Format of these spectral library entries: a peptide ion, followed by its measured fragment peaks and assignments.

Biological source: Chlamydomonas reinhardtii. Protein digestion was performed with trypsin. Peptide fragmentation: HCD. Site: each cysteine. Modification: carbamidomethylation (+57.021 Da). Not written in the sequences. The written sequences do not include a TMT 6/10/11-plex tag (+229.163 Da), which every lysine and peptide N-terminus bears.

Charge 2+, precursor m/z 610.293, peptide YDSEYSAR
112.087	11	imm(R-17)
113.071	3	?
114.066	10	?
115.086	8	?
116.070	11	?
136.075	56	imm(Y)
157.108	5	y(1)-18
158.092	36	y(1)-17
159.076	7	internal-SA
175.118	88	y(1)
175.156	3	?
186.123	3	?
186.152	4	?
188.159	7	?
199.070	3	internal-SE-18
217.082	5	internal-SE
229.129	16	y(2)-17
230.169	54	intact tag
233.091	6	internal-YS-18
246.155	9	y(2)
251.102	3	internal-YS
298.150	3	?
304.128	4	?
314.096	5	internal-DSE-18
316.160	14	y(3)-17
332.107	4	internal-DSE
333.187	7	y(3)
362.133	3	internal-SEY-18
365.237	14	a(1)
380.143	3	internal-SEY
393.232	15	b(1)
410.259	4	?
436.274	4	?
479.223	9	y(4)-17
496.250	41	y(4)
508.259	52	b(2)
567.296	4	a(3)
577.279	6	b(3)-18
595.290	26	b(3)
601.285	13	parent-18^2
625.293	4	y(5)
682.313	4	?
694.316	7	y(6)-18
696.337	26	a(4)
706.323	6	b(4)-18
712.323	88	y(6)
724.332	100	b(4)
810.327	4	y(7)-17
827.350	20	y(7)
859.402	16	a(5)
887.395	38	b(5)
944.416	3	?
946.433	12	a(6)
956.416	21	b(6)-18
974.427	26	b(6)
990.413	19	?
1017.467	4	?
1027.441	3	?
1044.426	9	?
1045.431	12	?
1047.436	6	?
1061.450	30	?
1062.450	64	?
1064.459	37	?
Conf.: 99%

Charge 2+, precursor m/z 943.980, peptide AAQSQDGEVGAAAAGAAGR
112.087	3	imm(R-17)
158.092	4	y(1)-17
175.119	19	y(1)
178.607	3	?
188.158	3	?
191.240	3	?
200.102	5	internal-AQ
230.169	52	intact tag
273.211	24	a(1)
286.150	4	y(3)-17
301.206	39	b(1)
303.176	4	y(3)
305.613	3	?
342.177	4	?
344.248	12	a(2)
357.187	3	y(4)-17
372.244	36	b(2)
389.269	4	?
431.234	12	y(5)
434.833	3	?
444.225	3	?
472.307	6	a(3)
500.301	32	b(3)
502.271	4	y(6)
508.743	3	?
559.338	3	a(4)
569.327	3	b(4)-18
573.307	10	y(7)
586.790	6	y(14)^2
587.333	13	b(4)
644.344	5	y(8)
687.397	3	a(5)
715.387	16	b(5)
772.404	26	y(10)
830.418	52	b(6)
871.469	28	y(11)
887.440	5	b(7)
925.049	3	?
934.969	20	parent-18^2
946.285	3	?
946.377	4	?
952.162	4	?
988.490	5	a(8)
1016.481	29	b(8)
1057.535	100	y(13)
1115.551	17	b(9)
1172.560	21	b(10)
1226.274	3	?
1243.612	11	b(11)
1300.623	4	y(15)
1314.649	4	b(12)
1339.563	3	?
1385.687	5	b(13)
1387.647	25	y(16)
1456.703	5	b(14)
1498.681	4	y(17)-17
1515.705	6	y(17)
1584.784	4	b(16)
1586.748	17	y(18)
1657.780	11	?
1711.802	4	?
1712.817	10	b(18)
1728.820	13	?
1729.815	27	?
Conf.: 99%

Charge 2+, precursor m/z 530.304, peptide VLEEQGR
110.071	36	?
112.087	22	imm(R-17)
113.071	8	?
115.086	13	?
116.070	13	?
120.081	6	?
158.092	47	y(1)-17
166.060	14	?
169.133	8	?
172.107	9	?
175.118	67	y(1)
175.155	5	?
188.159	10	?
197.127	9	?
215.113	16	y(2)-17
225.097	6	?
230.169	100	intact tag
232.140	10	y(2)
235.082	8	?
240.097	8	internal-EQ-18
243.133	11	internal-LE
253.092	5	?
258.107	9	internal-EQ
301.242	38	a(1)
305.159	7	?
325.161	7	?
326.145	10	?
329.237	59	b(1)
343.171	10	y(3)-17
345.195	9	?
360.197	50	y(3)
372.175	6	internal-LEE
376.274	8	?
414.326	5	a(2)
442.321	42	b(2)
459.238	6	?
473.327	5	?
478.275	8	?
489.240	36	y(4)
492.230	9	?
503.291	12	?
521.295	5	parent-18^2
543.369	13	a(3)
571.363	73	b(3)
618.277	13	y(5)
672.410	18	a(4)
678.354	8	?
700.405	60	b(4)
705.349	11	?
714.340	5	y(6)-17
717.431	13	?
731.365	54	y(6)
776.385	6	?
800.465	7	a(5)
807.397	6	?
828.464	18	b(5)
830.433	27	?
863.416	7	?
884.443	15	?
885.450	16	?
887.453	12	?
894.427	9	?
901.470	42	?
902.470	96	?
Conf.: 99%

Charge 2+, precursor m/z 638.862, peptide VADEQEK
112.087	2	?
124.396	1	?
124.401	1	?
136.076	5	?
173.149	5	?
175.119	10	?
175.156	6	?
186.153	3	?
188.159	8	?
229.167	1	?
230.170	100	intact tag
301.243	32	a(1)
301.260	1	?
329.238	33	b(1)
365.226	1	?
372.280	4	a(2)
376.275	28	y(1)
379.223	5	?
387.198	4	?
400.275	16	b(2)
417.301	2	?
418.286	2	?
435.901	2	?
436.236	25	?
436.570	7	?
443.317	3	?
460.754	1	?
487.308	2	a(3)
505.317	14	y(2)
515.302	53	b(3)
550.262	2	?
566.798	4	?
611.371	2	?
615.363	2	y(3)-18
616.349	9	y(3)-17
629.856	7	parent-18^2
630.346	4	parent-17^2
633.377	15	y(3)
644.344	19	b(4)
658.371	1	?
661.370	3	?
740.410	2	?
744.408	12	y(4)-18
762.418	33	y(4)
772.402	15	b(5)
791.355	2	?
860.428	2	?
873.448	6	a(6)
877.445	15	y(5)
901.446	14	b(6)
918.471	2	?
919.455	11	?
948.481	34	y(6)
948.636	2	?
962.463	2	?
1047.552	13	?
1101.565	9	?
1104.571	5	?
1118.588	23	?
1119.588	53	?
1122.595	22	?
Conf.: 99%

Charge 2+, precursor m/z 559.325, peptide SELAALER
110.071	8	?
112.075	6	?
112.087	9	imm(R-17)
115.086	5	?
116.070	12	?
120.080	2	?
136.075	7	?
154.060	2	?
157.133	3	internal-LA-28
158.092	17	y(1)-17
159.076	3	?
173.149	5	?
175.118	100	y(1)
185.128	6	internal-LA
187.071	3	?
188.159	5	?
215.138	3	internal-EL-28
226.117	3	?
227.065	2	?
227.101	5	?
230.169	52	intact tag
243.133	7	internal-EL
245.076	7	?
269.123	10	?
287.133	7	y(2)-17
289.206	5	a(1)
304.160	5	y(2)
312.155	2	?
315.684	3	?
317.201	10	b(1)
334.150	6	?
340.148	2	?
360.207	3	?
376.274	20	?
400.216	5	y(3)-17
400.273	3	?
417.242	2	y(3)
418.248	9	a(2)
446.243	30	b(2)
447.310	10	?
473.325	13	?
505.316	11	?
528.294	2	?
531.331	5	a(3)
550.317	9	parent-18^2
602.367	7	a(4)
618.401	6	?
630.363	70	b(4)
657.410	6	?
672.400	22	y(6)
689.436	7	?
701.400	88	b(5)
747.383	9	?
756.402	3	?
786.489	6	a(6)
801.441	9	y(7)
814.483	23	b(6)
888.477	19	?
942.489	6	?
943.529	12	b(7)
945.493	5	?
959.512	27	?
960.511	49	?
963.519	22	?
Conf.: 98%